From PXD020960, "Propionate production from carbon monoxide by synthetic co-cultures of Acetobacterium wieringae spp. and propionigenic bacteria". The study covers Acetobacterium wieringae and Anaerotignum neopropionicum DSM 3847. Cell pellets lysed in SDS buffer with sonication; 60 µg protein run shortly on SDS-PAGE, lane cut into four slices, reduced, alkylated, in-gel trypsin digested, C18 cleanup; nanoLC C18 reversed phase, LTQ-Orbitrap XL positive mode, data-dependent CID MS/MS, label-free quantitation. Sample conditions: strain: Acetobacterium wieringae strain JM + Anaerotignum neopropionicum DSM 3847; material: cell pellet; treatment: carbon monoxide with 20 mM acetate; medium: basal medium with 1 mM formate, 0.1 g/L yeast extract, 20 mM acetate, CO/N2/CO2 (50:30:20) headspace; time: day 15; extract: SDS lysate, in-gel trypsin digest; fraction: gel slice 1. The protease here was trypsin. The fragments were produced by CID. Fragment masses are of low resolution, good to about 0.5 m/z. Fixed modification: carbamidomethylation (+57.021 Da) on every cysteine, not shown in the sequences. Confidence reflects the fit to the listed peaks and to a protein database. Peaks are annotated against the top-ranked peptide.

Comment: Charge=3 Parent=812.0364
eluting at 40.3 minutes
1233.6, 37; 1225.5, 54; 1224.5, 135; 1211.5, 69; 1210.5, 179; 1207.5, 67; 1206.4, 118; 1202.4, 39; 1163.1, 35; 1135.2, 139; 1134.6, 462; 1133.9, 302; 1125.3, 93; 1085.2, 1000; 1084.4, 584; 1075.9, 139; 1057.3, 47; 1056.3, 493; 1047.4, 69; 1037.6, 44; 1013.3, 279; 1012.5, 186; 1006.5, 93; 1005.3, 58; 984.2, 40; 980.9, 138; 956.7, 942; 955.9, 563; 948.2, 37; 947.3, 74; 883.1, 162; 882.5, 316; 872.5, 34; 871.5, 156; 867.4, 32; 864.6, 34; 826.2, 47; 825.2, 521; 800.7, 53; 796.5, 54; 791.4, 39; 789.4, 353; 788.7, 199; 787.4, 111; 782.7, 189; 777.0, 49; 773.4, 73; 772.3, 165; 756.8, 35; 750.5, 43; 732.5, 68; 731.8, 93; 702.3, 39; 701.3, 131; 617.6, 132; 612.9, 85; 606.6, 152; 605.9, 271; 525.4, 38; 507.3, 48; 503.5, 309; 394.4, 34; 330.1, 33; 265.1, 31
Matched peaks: 701.3 y5, 772.3 y6, 871.5 y7, 1210.5 y10, 605.9 y10++, 777.0 y13++, 980.9 y16++, 1037.6 y17++, 882.5 b7, 1125.3 b9, 1224.5 b10, 612.9 b10++, 782.7 b13++, 867.4 b15++, 1006.5 b17++, 773.4 y6 13C, 872.5 y7 13C, 1211.5 y10 13C, 1225.5 b10 13C
Proposed sequence: EACNPFYDKVPEIVADYM[Oxidation]EK (confidence 99%)
Modified residues: oxidation on M18
Precursor mass error: +0.2 ppm
Share of listed intensity explained: 22%
Cleavages seen: 9 of 19
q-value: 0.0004
Protein: Pyruvate:ferredoxin oxidoreductase (nifJ, A0A1F2PLS7)
Protein positions: 230-249
Organism: Acetobacterium wieringae
Neutral mass: 2433.087 Da
Order not fixed by the main ion series: E1-C3, P5-Y7, D8-K9, P11-I13, D16-Y17, M18-K20